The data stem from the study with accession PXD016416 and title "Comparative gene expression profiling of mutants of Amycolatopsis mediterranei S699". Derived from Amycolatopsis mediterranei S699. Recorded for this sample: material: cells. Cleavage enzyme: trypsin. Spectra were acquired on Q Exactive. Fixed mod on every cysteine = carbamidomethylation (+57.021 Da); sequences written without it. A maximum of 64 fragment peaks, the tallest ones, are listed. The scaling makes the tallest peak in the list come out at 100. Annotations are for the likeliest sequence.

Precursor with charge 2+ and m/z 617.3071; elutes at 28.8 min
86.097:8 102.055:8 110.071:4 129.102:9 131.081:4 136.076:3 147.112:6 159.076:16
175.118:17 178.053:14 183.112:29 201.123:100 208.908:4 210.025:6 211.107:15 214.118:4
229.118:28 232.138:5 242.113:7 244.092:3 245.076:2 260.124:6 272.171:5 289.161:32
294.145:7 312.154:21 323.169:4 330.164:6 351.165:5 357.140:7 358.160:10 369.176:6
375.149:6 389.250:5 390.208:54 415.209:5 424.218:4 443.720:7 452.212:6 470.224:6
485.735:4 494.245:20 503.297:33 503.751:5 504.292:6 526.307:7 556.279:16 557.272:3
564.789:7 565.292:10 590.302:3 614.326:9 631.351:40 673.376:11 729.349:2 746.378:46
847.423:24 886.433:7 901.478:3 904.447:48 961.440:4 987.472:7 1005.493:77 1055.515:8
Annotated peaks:
- y1 +R, 175.118
- y2 +G, 232.138
- y3 +G, 289.161
- y4 +T, 390.208
- y5 +L, 503.297
- y6 +Q, 631.351
- y7 +D, 746.378
- y8 +T, 847.423
- y8²⁺, 424.218
- y9 +G, 904.447
- y10 +T, 1005.493
- b2 +EV, 229.118
- b3 +T, 330.164
- y6-NH3, 614.326
- y7-NH3, 729.349
- y8-H2O²⁺, 415.209
- y9-H2O, 886.433
- y9-H2O²⁺, 443.720
- y10-H2O²⁺, 494.245
- b2-H2O, 211.107
- b3-H2O, 312.154
- b4-H2O, 369.176
- b5-H2O, 470.224
- a1, 102.055
- a2, 201.123
- int. TG-CO, 131.081
- int. TG, 159.076
- int. TGT-H2O, 242.113
- int. DQ, 244.092
- int. TGT, 260.124
- int. TGTD, 375.149
- immonium L/I, 86.097
Sequence: EVTGTDQLTGGR 0.99
Theoretical neutral mass: 1232.5997 Da
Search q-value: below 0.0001
From protein: Flavin-dependent oxidoreductase (RAM_03285, A0A9R0U621)
Residues: 83-94
Protein's organism: Amycolatopsis mediterranei
Precursor neutral mass: 1232.600 Da